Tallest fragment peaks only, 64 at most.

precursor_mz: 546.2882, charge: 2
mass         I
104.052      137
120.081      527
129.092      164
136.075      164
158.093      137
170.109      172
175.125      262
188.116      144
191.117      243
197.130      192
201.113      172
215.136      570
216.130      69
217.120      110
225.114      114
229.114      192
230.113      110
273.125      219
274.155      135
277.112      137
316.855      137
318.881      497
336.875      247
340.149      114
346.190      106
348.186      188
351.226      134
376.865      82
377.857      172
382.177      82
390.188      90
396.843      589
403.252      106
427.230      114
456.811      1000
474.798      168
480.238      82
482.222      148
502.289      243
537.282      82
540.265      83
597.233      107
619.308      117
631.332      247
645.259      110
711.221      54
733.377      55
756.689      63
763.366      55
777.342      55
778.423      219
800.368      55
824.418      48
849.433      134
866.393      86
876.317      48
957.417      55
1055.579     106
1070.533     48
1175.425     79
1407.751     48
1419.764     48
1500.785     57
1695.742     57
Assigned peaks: y4 = 502.289; y5 = 631.332; y6 = 778.423; y7 = 849.433; y1-NH3 = 158.093; a2 = 215.136; p-H2O++ = 537.282; F immonium = 120.081
ID: EIAFEVLDR
Confidence: 98%
Molecular formula: C49H78N12O16; Monoisotopic mass: 1090.5659 Da; Mass error: -3.7 ppm; Explained intensity: 21%; Backbone bonds with an ion: 4 of 8; Protein: tRNA and rRNA cytosine-C5-methylases (Cgl1599, Q8NQ48); Precursor neutral mass: 1090.562 Da; Order not shown by the fragments: E1-I2, V6-R9

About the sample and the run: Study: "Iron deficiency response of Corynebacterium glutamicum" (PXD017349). Sample organism: Corynebacterium glutamicum ATCC 13032. Conditions of this sample: strain: ATCC 13032; genotype: wild type; material: cells; medium: glucose minimal medium; time: late exponential phase; treatment: regular iron; dose: 36 µM iron. Digestion was done with trypsin. The experiment used TripleTOF 6600 as its mass spectrometer.